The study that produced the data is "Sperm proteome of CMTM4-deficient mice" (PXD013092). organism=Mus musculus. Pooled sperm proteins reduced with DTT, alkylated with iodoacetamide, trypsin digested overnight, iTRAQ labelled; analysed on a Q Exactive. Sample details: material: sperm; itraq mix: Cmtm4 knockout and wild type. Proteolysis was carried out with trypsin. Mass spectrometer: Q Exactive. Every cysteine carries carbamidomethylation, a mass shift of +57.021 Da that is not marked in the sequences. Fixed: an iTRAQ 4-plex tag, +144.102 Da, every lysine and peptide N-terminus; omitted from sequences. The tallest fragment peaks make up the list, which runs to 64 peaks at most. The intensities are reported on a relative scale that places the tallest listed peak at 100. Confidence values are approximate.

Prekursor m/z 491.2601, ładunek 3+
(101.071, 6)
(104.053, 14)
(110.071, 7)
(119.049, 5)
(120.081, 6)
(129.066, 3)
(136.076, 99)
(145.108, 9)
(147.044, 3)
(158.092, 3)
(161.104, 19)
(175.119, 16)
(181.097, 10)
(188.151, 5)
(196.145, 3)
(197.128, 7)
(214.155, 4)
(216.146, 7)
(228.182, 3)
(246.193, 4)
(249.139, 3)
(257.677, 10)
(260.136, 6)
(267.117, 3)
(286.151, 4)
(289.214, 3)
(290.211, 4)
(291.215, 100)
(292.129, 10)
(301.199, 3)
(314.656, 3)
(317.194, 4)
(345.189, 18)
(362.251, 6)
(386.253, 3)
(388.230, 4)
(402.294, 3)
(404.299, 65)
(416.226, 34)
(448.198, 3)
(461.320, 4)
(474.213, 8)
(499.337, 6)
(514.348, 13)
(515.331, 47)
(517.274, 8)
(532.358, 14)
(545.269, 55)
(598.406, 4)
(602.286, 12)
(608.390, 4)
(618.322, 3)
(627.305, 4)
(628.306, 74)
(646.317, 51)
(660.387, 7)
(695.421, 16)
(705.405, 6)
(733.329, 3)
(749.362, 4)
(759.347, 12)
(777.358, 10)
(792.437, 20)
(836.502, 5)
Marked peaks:
291.215,y1 +K
404.299,y2 +I
532.358,y3 +Q
695.421,y4 +Y
216.146,b1 +A
345.189,b2 +E
416.226,b3 +A
545.269,b4 +E
646.317,b5 +T
777.358,b6 +M
514.348,y3-H2O
515.331,y3-NH3
628.306,b5-H2O
759.347,b6-H2O
188.151,a1
317.194,a2
388.230,a3
517.274,a4
618.322,a5
749.362,a6
292.129,internal YQ
101.071,Imm-Q
104.053,Imm-M
136.076,Imm-Y
145.108,intact tag
Potential peptides:
#1 AEAETMYQIK | 99%
Bonds covered: 9 of 9
Order not shown by the fragments: none